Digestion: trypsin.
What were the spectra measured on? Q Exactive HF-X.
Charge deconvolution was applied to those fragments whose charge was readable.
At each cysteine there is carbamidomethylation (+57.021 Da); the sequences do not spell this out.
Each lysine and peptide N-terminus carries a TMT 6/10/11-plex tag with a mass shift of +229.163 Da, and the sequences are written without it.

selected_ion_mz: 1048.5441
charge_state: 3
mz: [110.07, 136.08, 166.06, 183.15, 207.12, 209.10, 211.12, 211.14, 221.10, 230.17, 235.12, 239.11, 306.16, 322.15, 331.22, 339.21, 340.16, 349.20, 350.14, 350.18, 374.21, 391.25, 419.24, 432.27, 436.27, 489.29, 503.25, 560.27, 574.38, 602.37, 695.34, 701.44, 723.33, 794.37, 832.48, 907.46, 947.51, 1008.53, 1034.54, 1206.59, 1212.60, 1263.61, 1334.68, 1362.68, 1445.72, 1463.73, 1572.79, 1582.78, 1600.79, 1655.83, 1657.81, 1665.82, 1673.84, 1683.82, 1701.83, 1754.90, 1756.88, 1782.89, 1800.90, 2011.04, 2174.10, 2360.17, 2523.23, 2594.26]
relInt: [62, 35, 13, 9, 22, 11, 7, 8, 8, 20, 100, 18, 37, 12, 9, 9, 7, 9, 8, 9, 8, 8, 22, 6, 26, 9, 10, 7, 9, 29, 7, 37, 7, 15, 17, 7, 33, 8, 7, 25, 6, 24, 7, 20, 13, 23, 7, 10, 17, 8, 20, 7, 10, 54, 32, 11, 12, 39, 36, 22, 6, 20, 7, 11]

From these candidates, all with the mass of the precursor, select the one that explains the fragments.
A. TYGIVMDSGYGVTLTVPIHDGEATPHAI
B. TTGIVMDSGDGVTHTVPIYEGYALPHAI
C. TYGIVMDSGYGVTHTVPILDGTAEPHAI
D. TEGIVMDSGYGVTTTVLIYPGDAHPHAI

Which one? B, TTGIVMDSGDGVTHTVPIYEGYALPHAI. Matched b and y ion counts: 1 for A, 20 for B, 1 for C and 1 for D.

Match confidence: probable, 90%
Fragment ions: imm H (110.07), imm Y (136.08), int PI-CO (183.15), int PH-CO (207.12), int HA (209.10), int TH-CO (211.12), int PI (211.14), int TH-H2O (221.10), tag ion (230.17), int PH (235.12), int TH (239.11), int PHA (306.16), int THT-H2O (322.15), b1 (331.22), int THT (340.16), int YEG (350.14), int PIY (374.21), y4-H2O (419.24), b2 (432.27), b3 (489.29), int PIYE (503.25), int PIYEG (560.27), a4 (574.38), b4 (602.37), b5 (701.44), int PIYEGY (723.33), b6 (832.48), b7 (947.51), b8 (1034.54), b10 (1206.59), b11 (1263.61), a12 (1334.68), b12 (1362.68), b13-H2O (1445.72), b13 (1463.73), a14 (1572.79), b14-H2O (1582.78), b14 (1600.79), a15 (1673.84), b15-H2O (1683.82), b15 (1701.83), b16-H2O (1782.89), b16 (1800.90), b18 (2011.04), b19 (2174.10), b21 (2360.17), b22 (2523.23), b23 (2594.26)